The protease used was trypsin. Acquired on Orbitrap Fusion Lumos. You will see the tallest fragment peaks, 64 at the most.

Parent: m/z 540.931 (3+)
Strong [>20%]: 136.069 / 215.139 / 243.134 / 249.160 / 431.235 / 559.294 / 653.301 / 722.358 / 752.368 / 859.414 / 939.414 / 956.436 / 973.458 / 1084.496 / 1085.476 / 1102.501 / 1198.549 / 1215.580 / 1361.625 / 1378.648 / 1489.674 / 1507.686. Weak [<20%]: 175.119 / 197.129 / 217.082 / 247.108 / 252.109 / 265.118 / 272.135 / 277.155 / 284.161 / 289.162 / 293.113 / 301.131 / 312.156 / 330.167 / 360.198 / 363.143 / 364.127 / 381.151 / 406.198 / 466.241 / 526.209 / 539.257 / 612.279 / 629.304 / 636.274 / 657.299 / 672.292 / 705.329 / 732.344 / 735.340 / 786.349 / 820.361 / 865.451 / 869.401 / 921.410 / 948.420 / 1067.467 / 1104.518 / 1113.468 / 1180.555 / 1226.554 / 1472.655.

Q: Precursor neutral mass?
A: 1619.771 Da [(m/z − 1.00728) × 3].

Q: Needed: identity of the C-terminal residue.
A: That is arginine (R).

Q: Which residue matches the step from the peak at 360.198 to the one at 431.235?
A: Taking the difference yields 71.037, in agreement with alanine (A), residue mass 71.037.

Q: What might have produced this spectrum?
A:
1. LEYLENHYQAANR (0.99)

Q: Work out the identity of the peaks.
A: y1 +R 175.119, y2 +N 289.162, y3 +A 360.198, y4 +A 431.235, y5 +Q 559.294, y6 +Y 722.358, y7 +H 859.414, y8 +N 973.458, y9 +E 1102.501, y10 +L 1215.580, y11 +Y 1378.648, y12 +E 1507.686, b2 +LE 243.134, b3 +Y 406.198, y2-NH3 272.135, y6-NH3 705.329, y8-NH3 956.436, y9-H2O 1084.496, y9-NH3 1085.476, y10-NH3 1198.549, y11-NH3 1361.625, y12-H2O 1489.674, a2 215.139, internal-YL-CO 249.160, internal-NH 252.109, internal-EY-CO 265.118, internal-YL 277.155, internal-EY 293.113, internal-HY 301.131, internal-ENH-H2O 363.143, internal-ENH 381.151